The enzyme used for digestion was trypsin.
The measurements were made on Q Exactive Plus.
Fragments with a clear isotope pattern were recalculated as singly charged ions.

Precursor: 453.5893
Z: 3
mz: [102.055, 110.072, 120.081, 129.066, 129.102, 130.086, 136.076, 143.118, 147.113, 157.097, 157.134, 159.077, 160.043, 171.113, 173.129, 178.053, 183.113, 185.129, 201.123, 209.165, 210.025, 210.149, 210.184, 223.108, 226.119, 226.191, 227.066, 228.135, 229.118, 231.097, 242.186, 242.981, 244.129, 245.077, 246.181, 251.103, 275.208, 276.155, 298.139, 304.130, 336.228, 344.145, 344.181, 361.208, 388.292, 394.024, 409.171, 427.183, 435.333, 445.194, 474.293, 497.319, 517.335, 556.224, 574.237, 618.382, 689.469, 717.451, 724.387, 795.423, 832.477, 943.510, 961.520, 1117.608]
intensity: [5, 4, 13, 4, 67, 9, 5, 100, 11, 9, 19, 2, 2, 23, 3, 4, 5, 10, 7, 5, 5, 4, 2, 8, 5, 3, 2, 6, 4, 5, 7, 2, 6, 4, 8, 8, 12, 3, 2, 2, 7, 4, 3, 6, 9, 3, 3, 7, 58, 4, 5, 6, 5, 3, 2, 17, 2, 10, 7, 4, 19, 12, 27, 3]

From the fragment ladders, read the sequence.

Neutral precursor mass: 1357.746 Da, from m/z 453.5893 at charge 3+.

y series, C-terminal residue first, counted from water plus a proton (19.018):
y1 147.113: +128.095 = K
y2 275.208: +128.095 = K
y3 388.292: +113.084 = L/I
y4 517.335: +129.043 = E
y5 618.382: +101.047 = T
y6 717.451: +99.069 = V
y7 832.477: +115.026 = a mass that would fit D
y8 961.520: +129.043 = E
y ion 1117.608: +156.088 = a gap that could be R, or G + V
End of the y ladder to MH+: 241.15 = a gap that could be L/I + Q

Partial sequence: (241.15 Da)(156.088 Da)E(115.026 Da)VTELKK. L stands for leucine or isoleucine, which have the same mass.

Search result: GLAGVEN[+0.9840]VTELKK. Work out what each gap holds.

241.15: GLA, 241.143 by calculation
156.088: GV, 156.090 by calculation
115.026: N[+0.9840], 115.027 by calculation
Calculated mass 1357.745 Da; observed 1357.746 Da.

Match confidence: confident, 99%
What each peak is: 102.06 -> immonium E, 129.07 -> int(AG), 129.10 -> y1-H2O, 130.09 -> y1-NH3, 143.12 -> a2, 147.11 -> y1, 157.10 -> int(GV), 157.13 -> int(LA-CO), 171.11 -> b2, 173.13 -> int(VT-CO), 183.11 -> int(VT-H2O), 185.13 -> int(LA), 201.12 -> int(VT), 227.07 -> int(EN[+0.9840]-H2O), 228.14 -> int(AGV), 229.12 -> int(VE), 231.10 -> int(TE), 242.19 -> int(LK), 245.08 -> int(EN[+0.9840]), 275.21 -> y2, 344.15 -> int(VEN[+0.9840]), 344.18 -> int(TEL), 388.29 -> y3, 445.19 -> int(EN[+0.9840]VT), 517.34 -> y4, 618.38 -> y5, 717.45 -> y6, 832.48 -> y7, 943.51 -> y8-H2O, 961.52 -> y8, 1117.61 -> y10